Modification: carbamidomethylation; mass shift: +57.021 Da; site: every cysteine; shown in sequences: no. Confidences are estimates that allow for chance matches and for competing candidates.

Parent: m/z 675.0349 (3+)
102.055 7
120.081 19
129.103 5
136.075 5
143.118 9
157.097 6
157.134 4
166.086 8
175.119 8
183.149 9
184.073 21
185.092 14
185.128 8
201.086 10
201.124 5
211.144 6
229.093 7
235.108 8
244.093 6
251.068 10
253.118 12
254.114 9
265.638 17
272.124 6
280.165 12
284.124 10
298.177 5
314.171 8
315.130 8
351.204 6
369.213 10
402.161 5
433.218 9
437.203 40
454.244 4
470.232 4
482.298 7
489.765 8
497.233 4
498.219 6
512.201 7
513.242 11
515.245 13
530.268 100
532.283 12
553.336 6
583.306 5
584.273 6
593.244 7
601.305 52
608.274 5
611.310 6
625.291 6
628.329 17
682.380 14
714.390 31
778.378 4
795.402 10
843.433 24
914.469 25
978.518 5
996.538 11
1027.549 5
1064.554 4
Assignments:
imm E 102.06
internal AL-CO 157.13
y1 175.12
internal LP-CO 183.15
internal AL 185.13
internal EA 201.09
b2 201.12
internal LP 211.14
internal NE 244.09
y5++ 265.64
internal PLS-H2O 280.17
internal PLS 298.18
internal EAL 314.17
internal NEA 315.13
internal PLSA 369.21
internal SNEA 402.16
y4 433.22
internal PLSAL 482.30
b5-H2O 497.23
b5-NH3 498.22
y5-NH3 513.24
b5 515.25
y5 530.27
internal PLSALA 553.34
y6-NH3 584.27
y6 601.31
b6-NH3 611.31
b6 628.33
y7 714.39
y8 843.43
y9 914.47
b10-H2O 978.52
b10 996.54
y10 1027.55
Best candidate: LSNEALPLSALAELAPGNSR
Probability: 99%
Elemental formula: C87H147N25O30; Explained intensity: 62%; Backbone bonds with an ion: 11 of 19; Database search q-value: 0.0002; Protein match: CBM20 domain-containing protein (D9Q98_005918, A0A9D4Z0V3); Species: Chlorella vulgaris; Order not shown by the fragments: L1-S2, N3-A5, P7-A10, G17-S19

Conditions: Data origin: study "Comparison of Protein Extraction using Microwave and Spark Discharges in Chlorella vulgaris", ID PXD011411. Sampled organism(s): Chlorella vulgaris. Sample conditions: material: whole cells; treatment: spark discharge; extract: pellet; time: directly processed. Protease: trypsin. Note that the data were acquired on Q Exactive with HCD fragmentation.